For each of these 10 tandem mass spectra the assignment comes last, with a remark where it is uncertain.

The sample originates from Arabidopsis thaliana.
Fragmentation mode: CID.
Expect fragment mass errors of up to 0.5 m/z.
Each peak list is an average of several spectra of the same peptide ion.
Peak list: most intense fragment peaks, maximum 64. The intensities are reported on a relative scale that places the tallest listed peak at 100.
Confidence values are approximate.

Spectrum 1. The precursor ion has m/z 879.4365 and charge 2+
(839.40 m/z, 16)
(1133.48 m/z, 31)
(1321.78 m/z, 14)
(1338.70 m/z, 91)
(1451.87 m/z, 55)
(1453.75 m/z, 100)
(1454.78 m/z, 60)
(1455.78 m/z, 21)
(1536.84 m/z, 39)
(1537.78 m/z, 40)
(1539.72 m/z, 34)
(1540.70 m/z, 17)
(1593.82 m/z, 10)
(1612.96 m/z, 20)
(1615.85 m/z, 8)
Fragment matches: 1338.70 y10, 839.40 b6, 1133.48 b8, 1321.78 y10-NH3
Hits:
  [+304.2054]-DSSMGGYMSSK[+304.2054] (prob. 0.90)
Source protein: Heat shock protein 90-3 (HSP90-3, P51818); Location: 592-602

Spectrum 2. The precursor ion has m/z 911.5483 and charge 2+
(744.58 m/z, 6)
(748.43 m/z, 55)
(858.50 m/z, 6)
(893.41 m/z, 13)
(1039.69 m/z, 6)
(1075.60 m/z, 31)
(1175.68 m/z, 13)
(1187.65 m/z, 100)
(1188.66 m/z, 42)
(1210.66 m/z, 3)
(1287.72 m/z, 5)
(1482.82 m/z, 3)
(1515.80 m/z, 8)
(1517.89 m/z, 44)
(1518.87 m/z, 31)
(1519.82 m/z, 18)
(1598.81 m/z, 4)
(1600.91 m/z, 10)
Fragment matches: 748.43 y4, 1175.68 y8, 1187.65 b8, 744.58 b4-NH3, 1188.66 b8 isotope
Hits:
  [+304.2054]-TIQNALELPSK[+304.2054] (prob. 0.90)
Source protein: Non-specific lipid-transfer protein 6 (LTP6, Q9LDB4); Location: 84-94

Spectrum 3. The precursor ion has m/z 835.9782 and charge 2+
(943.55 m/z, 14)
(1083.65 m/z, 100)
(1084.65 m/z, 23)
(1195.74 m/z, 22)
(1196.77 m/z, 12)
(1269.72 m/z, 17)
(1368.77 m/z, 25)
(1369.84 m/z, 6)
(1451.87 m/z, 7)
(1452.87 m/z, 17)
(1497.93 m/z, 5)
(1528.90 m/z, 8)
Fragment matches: 1195.74 y11, 943.55 b7, 1269.72 b10, 1368.77 b11, 1196.77 y11 isotope, 1369.84 b11 isotope
Hits:
  [+304.2054]-GNLPGAENLVVQR (prob. 0.90)

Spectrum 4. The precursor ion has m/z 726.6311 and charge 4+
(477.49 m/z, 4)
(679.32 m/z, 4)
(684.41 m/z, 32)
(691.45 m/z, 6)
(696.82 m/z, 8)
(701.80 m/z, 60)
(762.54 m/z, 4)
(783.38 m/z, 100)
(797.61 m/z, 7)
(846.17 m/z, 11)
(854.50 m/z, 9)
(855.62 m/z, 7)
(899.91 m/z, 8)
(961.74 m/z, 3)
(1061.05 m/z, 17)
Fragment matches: 783.38 y7, 477.49 y9 2+, 797.61 b12 2+, 1061.05 b18 2+, 961.74 y18-H2O 2+, 854.50 y8 or b13 2+
Hits:
  [+304.2054]-IGGVIGYDNTLWNGSVVAPPDAPMR (prob. 0.60)

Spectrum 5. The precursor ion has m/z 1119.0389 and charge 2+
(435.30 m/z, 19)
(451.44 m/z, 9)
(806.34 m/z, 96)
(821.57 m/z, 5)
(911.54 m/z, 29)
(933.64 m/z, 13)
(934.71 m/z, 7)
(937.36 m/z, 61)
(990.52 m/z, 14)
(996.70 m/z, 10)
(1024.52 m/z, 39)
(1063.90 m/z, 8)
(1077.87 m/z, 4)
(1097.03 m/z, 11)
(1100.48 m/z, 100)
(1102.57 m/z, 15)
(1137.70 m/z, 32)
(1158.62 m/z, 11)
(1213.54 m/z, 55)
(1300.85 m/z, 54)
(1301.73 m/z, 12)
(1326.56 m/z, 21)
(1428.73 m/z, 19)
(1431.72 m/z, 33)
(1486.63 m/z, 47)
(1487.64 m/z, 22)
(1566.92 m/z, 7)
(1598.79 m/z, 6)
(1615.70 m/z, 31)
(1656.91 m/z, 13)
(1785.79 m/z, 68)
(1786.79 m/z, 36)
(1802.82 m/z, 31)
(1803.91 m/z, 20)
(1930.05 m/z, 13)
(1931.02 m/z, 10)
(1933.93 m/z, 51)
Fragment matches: 435.30 y3, 806.34 y7, 937.36 y8, 1100.48 y9, 1213.54 y10, 1326.56 y11, 1486.63 y12, 1615.70 y13, 1785.79 y15, 911.54 b5, 1024.52 b6, 1137.70 b7, 1300.85 b8, 1431.72 b9, 1802.82 b13, 1933.93 b14, 1598.79 y13-NH3, 996.70 a6, 1301.73 b8 isotope, 1487.64 y12 isotope, 1786.79 y15 isotope, 1803.91 b13 isotope
Hits:
  [+304.2054]-FGLQ[+0.9840]C[+57.0215]IIYMGAQDMER (prob. 0.99)
Source protein: Tryptophan synthase beta chain 2, chloroplastic (TSB2, P25269); Location: 209-224

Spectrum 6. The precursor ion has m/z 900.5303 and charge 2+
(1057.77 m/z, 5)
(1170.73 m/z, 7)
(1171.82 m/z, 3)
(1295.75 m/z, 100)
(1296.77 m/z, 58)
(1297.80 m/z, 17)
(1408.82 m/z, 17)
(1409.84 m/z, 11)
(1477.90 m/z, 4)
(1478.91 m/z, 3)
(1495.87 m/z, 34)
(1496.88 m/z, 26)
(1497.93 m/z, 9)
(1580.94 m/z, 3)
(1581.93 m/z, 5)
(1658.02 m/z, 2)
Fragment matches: 1295.75 y12, 1408.82 y13, 1057.77 b8, 1170.73 b9, 1171.82 b9 isotope, 1296.77 y12 isotope, 1409.84 y13 isotope
Hits:
  [+304.2054]-SLPEGGVLLLENVR (prob. 0.90)

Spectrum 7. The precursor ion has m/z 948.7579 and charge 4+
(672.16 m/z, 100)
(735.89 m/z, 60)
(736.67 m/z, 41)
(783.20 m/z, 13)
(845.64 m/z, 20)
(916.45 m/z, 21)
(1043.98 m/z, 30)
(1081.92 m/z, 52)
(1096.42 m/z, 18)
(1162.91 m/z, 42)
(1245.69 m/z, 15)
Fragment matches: 1245.69 y8, 845.64 b6, 916.45 b7, 672.16 b11 2+, 735.89 b13 2+, 1043.98 b18 2+, 1096.42 y17-H2O 2+ or y17-NH3 2+
Hits:
  [+304.2054]-TPAEAAAISILAGLDLNC[+57.0215]GSFLGQHTEEAVK[+304.2054] (prob. 0.60)

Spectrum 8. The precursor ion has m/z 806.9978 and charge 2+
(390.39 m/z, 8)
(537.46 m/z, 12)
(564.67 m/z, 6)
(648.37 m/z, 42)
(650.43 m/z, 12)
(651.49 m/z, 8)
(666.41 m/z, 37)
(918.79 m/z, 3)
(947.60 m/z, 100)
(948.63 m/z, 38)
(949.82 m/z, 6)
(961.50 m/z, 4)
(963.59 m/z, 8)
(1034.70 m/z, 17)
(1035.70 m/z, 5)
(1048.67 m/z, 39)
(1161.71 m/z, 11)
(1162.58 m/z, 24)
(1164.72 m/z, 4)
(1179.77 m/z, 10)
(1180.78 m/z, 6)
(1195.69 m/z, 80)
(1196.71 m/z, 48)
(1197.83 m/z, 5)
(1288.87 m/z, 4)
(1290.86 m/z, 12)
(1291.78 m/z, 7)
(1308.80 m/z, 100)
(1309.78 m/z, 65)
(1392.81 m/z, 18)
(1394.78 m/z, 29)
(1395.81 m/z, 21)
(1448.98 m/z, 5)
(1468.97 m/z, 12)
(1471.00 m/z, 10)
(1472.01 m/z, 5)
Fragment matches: 650.43 y3, 947.60 y6, 1048.67 y7, 1195.69 y8, 666.41 b3, 963.59 b6, 1034.70 b7, 1162.58 b8, 648.37 b3-H2O, 390.39 a1, 537.46 a2, 948.63 y6 isotope, 1035.70 b7 isotope, 1196.71 y8 isotope
Hits:
  [+304.2054]-LFTPSLAQK[+304.2054] (prob. 0.99)
Source protein: Monodehydroascorbate reductase, chloroplastic/mitochondrial (MDAR5, P92947); Location: 255-263

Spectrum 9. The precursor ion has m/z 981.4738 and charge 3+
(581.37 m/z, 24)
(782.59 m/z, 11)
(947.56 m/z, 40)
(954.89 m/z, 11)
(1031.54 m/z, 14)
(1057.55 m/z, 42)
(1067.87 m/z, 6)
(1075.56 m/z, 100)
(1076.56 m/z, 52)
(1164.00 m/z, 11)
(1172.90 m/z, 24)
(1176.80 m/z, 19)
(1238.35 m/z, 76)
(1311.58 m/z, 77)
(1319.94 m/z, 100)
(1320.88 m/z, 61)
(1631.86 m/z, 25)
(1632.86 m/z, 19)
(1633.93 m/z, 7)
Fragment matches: 1075.56 y10, 1311.58 y12, 1238.35 y23 2+, 581.37 b2, 1031.54 b6, 1631.86 b12, 947.56 y18-H2O 2+, 1057.55 y20-H2O 2+ or y10-H2O, 1172.90 y22-H2O 2+ or y22-NH3 2+, 1076.56 y10 isotope, 1632.86 b12 isotope
Hits:
  [+304.2054]-YIETYGSLNNGDHVENAEESLAGR (prob. 0.90)
Source protein: Lysine--tRNA ligase, cytoplasmic (At3g11710, Q9ZPI1); Location: 122-145

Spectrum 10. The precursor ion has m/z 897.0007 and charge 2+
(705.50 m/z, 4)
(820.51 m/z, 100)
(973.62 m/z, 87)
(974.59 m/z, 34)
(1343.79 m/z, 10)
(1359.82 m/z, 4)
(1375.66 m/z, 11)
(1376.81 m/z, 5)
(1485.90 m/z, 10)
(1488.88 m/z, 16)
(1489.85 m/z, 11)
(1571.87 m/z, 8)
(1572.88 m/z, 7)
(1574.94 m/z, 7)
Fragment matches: 973.62 y5, 1375.66 y9, 705.50 b4, 820.51 b5, 974.59 y5 isotope, 1376.81 y9 isotope
Hits:
  [+304.2054]-LSSLDPYFDK[+304.2054] (prob. 0.90)
Source protein: UDP-arabinopyranose mutase 2 (RGP2, Q9LFW1); Location: 327-336